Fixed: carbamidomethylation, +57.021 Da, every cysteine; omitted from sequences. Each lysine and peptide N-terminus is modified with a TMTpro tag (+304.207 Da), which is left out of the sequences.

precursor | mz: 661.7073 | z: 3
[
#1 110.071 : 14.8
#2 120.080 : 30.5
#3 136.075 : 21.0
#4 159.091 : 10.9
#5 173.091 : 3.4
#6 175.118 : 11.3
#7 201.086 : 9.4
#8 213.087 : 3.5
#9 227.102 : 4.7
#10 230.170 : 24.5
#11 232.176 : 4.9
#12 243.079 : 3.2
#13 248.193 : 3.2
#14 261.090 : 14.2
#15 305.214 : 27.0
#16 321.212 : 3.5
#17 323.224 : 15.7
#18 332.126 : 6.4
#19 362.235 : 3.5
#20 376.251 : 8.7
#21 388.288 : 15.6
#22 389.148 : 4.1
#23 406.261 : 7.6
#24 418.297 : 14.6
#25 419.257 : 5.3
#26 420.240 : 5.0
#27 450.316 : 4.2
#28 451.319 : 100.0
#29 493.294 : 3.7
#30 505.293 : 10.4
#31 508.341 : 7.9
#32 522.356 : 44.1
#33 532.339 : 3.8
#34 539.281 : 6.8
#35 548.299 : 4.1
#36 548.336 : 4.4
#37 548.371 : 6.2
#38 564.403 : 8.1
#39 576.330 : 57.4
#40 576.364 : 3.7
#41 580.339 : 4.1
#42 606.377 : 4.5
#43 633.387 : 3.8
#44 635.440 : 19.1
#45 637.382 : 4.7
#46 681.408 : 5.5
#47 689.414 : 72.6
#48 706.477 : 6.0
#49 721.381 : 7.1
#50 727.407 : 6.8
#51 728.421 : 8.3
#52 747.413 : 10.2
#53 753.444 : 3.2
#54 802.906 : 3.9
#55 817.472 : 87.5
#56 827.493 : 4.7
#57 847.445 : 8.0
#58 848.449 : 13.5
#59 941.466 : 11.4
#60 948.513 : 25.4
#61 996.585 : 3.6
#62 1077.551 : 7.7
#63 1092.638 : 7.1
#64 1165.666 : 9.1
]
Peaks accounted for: 451.319 y1, 522.356 y2, 635.440 y3, 706.477 y4, 376.251 b1, 505.293 b2, 576.330 b3, 689.414 b4, 817.472 b5, 948.513 b6, 1077.551 b7, 548.336 a3, 173.091 internal EA-28, 201.086 internal EA, 243.079 internal ME-18, 261.090 internal ME, 332.126 internal MEA, 389.148 internal QME, 305.214 cleaved tag
Peptide candidates:
#1 AEALQMEAEALAK, near certain
Modifications: only the fixed ones | Intensity explained: 58% | Cleavages seen: 11 of 12 | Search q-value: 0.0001 | Protein: Phosphatidylinositol 4-phosphate 3-kinase C2 domain-containing subunit alpha (Pik3c2a, Q61194) | Residues: 29-41 | Protein's organism: Mus musculus | Observed mass: 1982.100 Da | Residues the ladder does not order: A8-E9

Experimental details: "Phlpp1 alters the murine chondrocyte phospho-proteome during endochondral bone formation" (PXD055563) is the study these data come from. Organism of origin: Mus musculus. The sample: material: chondrocytes; extract: total protein (unenriched); fraction: 11. The digest was prepared with trypsin. Instrument of acquisition: Orbitrap Fusion Lumos.